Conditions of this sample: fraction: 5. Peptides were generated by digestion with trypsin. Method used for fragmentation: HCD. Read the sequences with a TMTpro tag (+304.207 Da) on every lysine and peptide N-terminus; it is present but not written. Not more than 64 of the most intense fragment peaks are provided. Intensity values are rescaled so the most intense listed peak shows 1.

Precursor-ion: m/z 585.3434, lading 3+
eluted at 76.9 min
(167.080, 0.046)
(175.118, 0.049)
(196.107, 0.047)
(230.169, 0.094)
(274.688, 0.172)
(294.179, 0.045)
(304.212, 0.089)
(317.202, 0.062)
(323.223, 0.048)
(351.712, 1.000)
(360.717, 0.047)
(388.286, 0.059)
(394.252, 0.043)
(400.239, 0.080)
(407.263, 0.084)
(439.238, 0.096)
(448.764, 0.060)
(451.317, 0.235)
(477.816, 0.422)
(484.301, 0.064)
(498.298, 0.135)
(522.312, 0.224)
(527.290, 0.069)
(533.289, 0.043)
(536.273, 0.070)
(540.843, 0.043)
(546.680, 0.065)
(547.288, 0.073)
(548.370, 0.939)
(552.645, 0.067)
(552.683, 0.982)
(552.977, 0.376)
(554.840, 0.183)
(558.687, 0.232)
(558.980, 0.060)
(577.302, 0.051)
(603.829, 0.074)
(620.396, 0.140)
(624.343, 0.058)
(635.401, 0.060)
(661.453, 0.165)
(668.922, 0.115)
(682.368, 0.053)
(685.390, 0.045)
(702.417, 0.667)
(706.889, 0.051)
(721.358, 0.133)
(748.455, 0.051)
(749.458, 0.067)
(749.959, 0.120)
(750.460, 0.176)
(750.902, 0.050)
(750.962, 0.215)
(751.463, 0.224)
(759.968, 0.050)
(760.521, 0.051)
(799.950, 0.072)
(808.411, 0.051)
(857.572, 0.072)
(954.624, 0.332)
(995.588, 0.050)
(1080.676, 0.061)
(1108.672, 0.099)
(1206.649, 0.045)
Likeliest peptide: RTAS[+79.9663]PPVLPK
P(correct): 0.99
Mods: phosphorylation on S4; Elemental formula: C64[13C]14H135N16[15N]4O22P; Error: -3.7 ppm; Explained intensity: 62%; Observed mass: 1753.008 Da
Assigned peaks:
(167.080, 0.046) "unknown"
(175.118, 0.049) "unknown"
(196.107, 0.047) "unknown"
(230.169, 0.094) "unknown"
(274.688, 0.172) "y2++"
(294.179, 0.045) "int(PPV)"
(304.212, 0.089) "unknown"
(317.202, 0.062) "b3++"
(323.223, 0.048) "unknown"
(351.712, 1.000) "b4-H3PO4++"
(360.717, 0.047) "unknown"
(388.286, 0.059) "unknown"
(394.252, 0.043) "unknown"
(400.239, 0.080) "b5-H3PO4++"
(407.263, 0.084) "int(PPVL)"
(439.238, 0.096) "unknown"
(448.764, 0.060) "b6-H3PO4++"
(451.317, 0.235) "y1"
(477.816, 0.422) "y6++"
(484.301, 0.064) "unknown"
(498.298, 0.135) "b7-H3PO4++"
(522.312, 0.224) "unknown"
(527.290, 0.069) "unknown"
(533.289, 0.043) "unknown"
(536.273, 0.070) "unknown"
(540.843, 0.043) "unknown"
(546.680, 0.065) "unknown"
(547.288, 0.073) "b7++"
(548.370, 0.939) "y2"
(552.645, 0.067) "unknown"
(552.683, 0.982) "precursor-H3PO4+++"
(552.977, 0.376) "unknown"
(554.840, 0.183) "b8-H3PO4++"
(558.687, 0.232) "unknown"
(558.980, 0.060) "unknown"
(577.302, 0.051) "unknown"
(603.829, 0.074) "b8++"
(620.396, 0.140) "unknown"
(624.343, 0.058) "unknown"
(635.401, 0.060) "unknown"
(661.453, 0.165) "y3"
(668.922, 0.115) "unknown"
(682.368, 0.053) "unknown"
(685.390, 0.045) "unknown"
(702.417, 0.667) "b4-H3PO4"
(706.889, 0.051) "unknown"
(721.358, 0.133) "unknown"
(748.455, 0.051) "unknown"
(749.458, 0.067) "unknown"
(749.959, 0.120) "unknown"
(750.460, 0.176) "unknown"
(750.902, 0.050) "unknown"
(750.962, 0.215) "unknown"
(751.463, 0.224) "unknown"
(759.968, 0.050) "unknown"
(760.521, 0.051) "y4"
(799.950, 0.072) "unknown"
(808.411, 0.051) "unknown"
(857.572, 0.072) "y5"
(954.624, 0.332) "y6"
(995.588, 0.050) "b7-H3PO4"
(1080.676, 0.061) "unknown"
(1108.672, 0.099) "b8-H3PO4"
(1206.649, 0.045) "b8"